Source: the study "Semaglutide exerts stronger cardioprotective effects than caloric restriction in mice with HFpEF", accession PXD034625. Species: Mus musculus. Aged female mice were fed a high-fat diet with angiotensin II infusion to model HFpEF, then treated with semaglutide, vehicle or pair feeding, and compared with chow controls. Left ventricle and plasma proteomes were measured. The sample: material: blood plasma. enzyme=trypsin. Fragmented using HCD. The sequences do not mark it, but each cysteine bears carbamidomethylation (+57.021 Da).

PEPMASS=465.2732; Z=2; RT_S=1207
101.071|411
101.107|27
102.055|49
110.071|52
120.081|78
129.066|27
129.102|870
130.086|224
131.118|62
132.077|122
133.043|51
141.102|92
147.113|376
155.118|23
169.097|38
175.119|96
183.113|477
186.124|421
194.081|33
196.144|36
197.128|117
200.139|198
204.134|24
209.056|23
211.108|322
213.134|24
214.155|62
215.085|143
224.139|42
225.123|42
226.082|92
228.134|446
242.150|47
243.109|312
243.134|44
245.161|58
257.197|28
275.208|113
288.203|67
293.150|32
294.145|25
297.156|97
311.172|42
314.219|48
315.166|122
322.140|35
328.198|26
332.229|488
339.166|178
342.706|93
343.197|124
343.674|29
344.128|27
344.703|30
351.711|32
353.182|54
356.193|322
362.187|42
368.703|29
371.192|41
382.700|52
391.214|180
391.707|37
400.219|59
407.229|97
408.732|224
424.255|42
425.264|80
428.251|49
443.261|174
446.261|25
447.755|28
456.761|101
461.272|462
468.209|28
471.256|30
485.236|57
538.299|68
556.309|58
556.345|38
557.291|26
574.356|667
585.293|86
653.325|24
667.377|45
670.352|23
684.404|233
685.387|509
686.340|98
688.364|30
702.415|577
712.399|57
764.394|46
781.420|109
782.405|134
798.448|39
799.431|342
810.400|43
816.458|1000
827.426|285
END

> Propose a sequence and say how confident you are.
LNQLEGKK
How sure: very strong
Close rivals: n/a

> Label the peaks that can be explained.
immonium Q: 101.07
immonium K: 101.11
immonium E: 102.06
y1-H2O: 129.10
y1-NH3: 130.09
y1: 147.11
internal GK: 186.12
a2: 200.14
b2-NH3: 211.11
internal QL-CO: 214.16
internal LE-H2O: 225.12
b2: 228.13
internal QL: 242.15
internal NQ: 243.11
internal LE: 243.13
y2-H2O: 257.20
y2: 275.21
internal EGK-H2O: 297.16
y3-H2O: 314.22
internal EGK: 315.17
a3: 328.20
y3: 332.23
b3-NH3: 339.17
y6-H2O 2+: 342.71
y6-NH3 2+: 343.20
y6 2+: 351.71
internal QLE-H2O: 353.18
b3: 356.19
internal QLE: 371.19
y7-NH3 2+: 400.22
y7 2+: 408.73
internal LEGK: 428.25
y4-H2O: 443.26
prec-NH3 2+: 456.76
y4: 461.27
internal NQLE: 485.24
y5-H2O: 556.35
y5: 574.36
y6-H2O: 684.40
y6-NH3: 685.39
y6: 702.42
y7-H2O: 798.45
y7-NH3: 799.43
y7: 816.46

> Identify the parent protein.
Serotransferrin (Tf, Q921I1), residues 128 to 135 (not unique: other genes encoding it, 1).

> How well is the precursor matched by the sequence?
Using the theoretical m/z of 465.2744, one obtains an error of -2.5 ppm.

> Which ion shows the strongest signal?
It is y7 at m/z 816.458: the last 7 residues (NQLEGKK), charge 1+.

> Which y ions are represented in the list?
y1, y2, y3, y4, y5, y6 and y7.